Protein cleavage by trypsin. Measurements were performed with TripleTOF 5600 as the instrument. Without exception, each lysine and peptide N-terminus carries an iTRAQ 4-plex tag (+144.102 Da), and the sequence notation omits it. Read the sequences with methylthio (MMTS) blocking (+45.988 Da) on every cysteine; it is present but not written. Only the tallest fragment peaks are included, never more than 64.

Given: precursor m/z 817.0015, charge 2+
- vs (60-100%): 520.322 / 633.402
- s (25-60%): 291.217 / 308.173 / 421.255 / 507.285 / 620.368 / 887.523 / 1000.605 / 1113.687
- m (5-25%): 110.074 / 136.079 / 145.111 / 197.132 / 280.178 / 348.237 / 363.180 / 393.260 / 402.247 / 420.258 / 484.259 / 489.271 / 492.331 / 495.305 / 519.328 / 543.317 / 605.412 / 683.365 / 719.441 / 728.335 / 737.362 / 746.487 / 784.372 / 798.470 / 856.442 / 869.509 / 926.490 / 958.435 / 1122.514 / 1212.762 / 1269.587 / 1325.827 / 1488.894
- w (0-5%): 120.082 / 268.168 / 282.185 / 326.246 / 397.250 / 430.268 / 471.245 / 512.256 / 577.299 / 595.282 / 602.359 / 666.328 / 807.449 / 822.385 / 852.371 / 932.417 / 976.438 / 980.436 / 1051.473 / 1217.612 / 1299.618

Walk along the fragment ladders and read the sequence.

With a charge of 2+, the precursor at m/z 817.0015 amounts to 1631.988 Da as a neutral molecule.

With water plus a proton (19.018) as the starting point, the y ladder from the C-terminus reads:
y1 291.217: +272.199 = K(+144.10)
y2 420.258: +129.041 = E
y3 507.285: +87.027 = S
y4 620.368: +113.083 = L/I
y5 719.441: +99.073 = V
y7 887.523: +168.082 = a gap that could be A + P
y8 1000.605: +113.082 = L/I
y9 1113.687: +113.082 = L/I
y10 1212.762: +99.075 = V
y11 1325.827: +113.065 = L/I
From the last y ion to the whole peptide (MH+): 307.17 = Y with the terminal +144.10

For the b series, read from the N-terminus and start from a proton (1.007):
b1 308.173: +307.166 = Y with the terminal +144.10
b2 421.255: +113.082 = L/I
b3 520.322: +99.067 = V
b4 633.402: +113.080 = L/I
b5 746.487: +113.085 = L/I

Combined: YLVLL[gap 168.082]VLSEK. These steps give only the mass of each gap. L = Leu or Ile.

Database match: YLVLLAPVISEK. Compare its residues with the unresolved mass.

AP weighs 168.090, for the gap of 168.082.
Its calculated mass is 1632.011 Da, and the precursor gives 1631.988.

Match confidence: secure, 99%
Peak identities:
291.22,y1
420.26,y2
507.29,y3
620.37,y4
719.44,y5
887.52,y7
1000.61,y8
1113.69,y9
1212.76,y10
1325.83,y11
308.17,b1
421.26,b2
520.32,b3
633.40,b4
746.49,b5
402.25,y2-18
489.27,y3-18
602.36,y4-18
798.47,y6-18
869.51,y7-18
280.18,a1
393.26,a2
492.33,a3
605.41,a4